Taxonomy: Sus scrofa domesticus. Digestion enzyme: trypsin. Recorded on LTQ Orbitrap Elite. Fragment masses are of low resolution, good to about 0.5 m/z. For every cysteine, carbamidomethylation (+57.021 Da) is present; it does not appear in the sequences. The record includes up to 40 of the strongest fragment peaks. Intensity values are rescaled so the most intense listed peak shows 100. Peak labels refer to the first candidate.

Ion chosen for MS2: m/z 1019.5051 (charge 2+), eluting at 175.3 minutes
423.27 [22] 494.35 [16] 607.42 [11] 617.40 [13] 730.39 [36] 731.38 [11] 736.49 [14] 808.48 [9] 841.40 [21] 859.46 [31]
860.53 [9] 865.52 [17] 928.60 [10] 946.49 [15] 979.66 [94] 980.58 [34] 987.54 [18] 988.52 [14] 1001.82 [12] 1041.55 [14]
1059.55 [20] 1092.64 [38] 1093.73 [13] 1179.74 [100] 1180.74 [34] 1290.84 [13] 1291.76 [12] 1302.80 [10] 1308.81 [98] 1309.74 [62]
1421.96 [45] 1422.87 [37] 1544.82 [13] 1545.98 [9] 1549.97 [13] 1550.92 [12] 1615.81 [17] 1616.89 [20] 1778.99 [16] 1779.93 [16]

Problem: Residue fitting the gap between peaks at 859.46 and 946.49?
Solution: Gap of 87.03 observed, consistent with residue mass 87.03 for serine (S).

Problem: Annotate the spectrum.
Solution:
423.27	y3
494.35	y4
607.42	y5
617.40	b5
730.39	b6
731.38	b6 isotope
736.49	y6
841.40	b7-H2O
859.46	b7
860.53	b7 isotope
865.52	y7
928.60	b8-H2O
946.49	b8
979.66	y8
980.58	y8 isotope
1041.55	b9-H2O
1059.55	b9
1092.64	y9
1093.73	y9 isotope
1179.74	y10
1180.74	y10 isotope
1308.81	y11
1309.74	y11 isotope
1421.96	y12
1422.87	y12 isotope
1544.82	b13
1545.98	b13 isotope
1549.97	y13
1550.92	y13 isotope
1615.81	b14
1616.89	b14 isotope
1778.99	b15
1779.93	b15 isotope

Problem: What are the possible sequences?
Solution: {"DLEMQIESLNEELAYLK": "99%"}

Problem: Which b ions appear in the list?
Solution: b5, b6, b7, b8, b9, b13, b14 and b15.

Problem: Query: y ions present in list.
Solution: y3, y4, y5, y6, y7, y8, y9, y10, y11, y12 and y13.

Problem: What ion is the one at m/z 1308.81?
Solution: Ion: y11. m/z: 1308.81. Corresponds to the last 11 residues (ESLNEELAYLK), charge 1+.

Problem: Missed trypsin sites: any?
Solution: Zero.